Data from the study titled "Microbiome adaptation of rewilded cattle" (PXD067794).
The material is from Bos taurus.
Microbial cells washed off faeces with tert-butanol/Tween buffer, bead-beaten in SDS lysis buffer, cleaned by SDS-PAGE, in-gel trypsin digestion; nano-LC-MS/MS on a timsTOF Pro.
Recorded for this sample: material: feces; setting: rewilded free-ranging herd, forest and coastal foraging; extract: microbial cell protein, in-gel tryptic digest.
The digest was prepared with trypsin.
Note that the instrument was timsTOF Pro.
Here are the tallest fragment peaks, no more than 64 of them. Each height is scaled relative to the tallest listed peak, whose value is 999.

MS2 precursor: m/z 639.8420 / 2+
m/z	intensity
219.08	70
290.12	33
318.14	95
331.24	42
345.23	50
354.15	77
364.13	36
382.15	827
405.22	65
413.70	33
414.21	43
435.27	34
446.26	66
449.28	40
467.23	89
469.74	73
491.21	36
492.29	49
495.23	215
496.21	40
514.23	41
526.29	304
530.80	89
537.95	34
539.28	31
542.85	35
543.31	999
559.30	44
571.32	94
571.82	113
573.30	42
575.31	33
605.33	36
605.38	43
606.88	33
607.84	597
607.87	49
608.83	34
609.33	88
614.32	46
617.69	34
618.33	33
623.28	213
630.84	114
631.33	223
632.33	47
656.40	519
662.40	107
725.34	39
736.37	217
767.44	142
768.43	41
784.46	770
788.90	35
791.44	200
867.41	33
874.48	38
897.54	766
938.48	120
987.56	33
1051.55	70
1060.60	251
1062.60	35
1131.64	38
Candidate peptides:
  M[+15.9949]AYLQIPDIAK (confidence 0.99)
Monoisotopic mass: 1277.6690 Da
Mass error: +0.4 ppm
Cleavages seen: 8 of 10
Organism: Bos taurus
Observed mass: 1277.669 Da
Stretches of unproven order: I9-K11
Marked peaks: 219.08: b2; 318.14: b3-CH4SO; 331.24: y3; 354.15: a3; 364.13: b3-H2O; 382.15: b3; 446.26: y4; 449.28: y8²⁺; 467.23: a4; 495.23: b4; 526.29: y5-NH3; 530.80: y9²⁺; 543.31: y5; 607.84: prec-CH4SO²⁺; 623.28: b5; 630.84: prec-H2O²⁺; 631.33: prec-NH3²⁺; 656.40: y6; 736.37: b6; 767.44: y7-NH3; 784.46: y7; 897.54: y8; 1060.60: y9; 1131.64: y10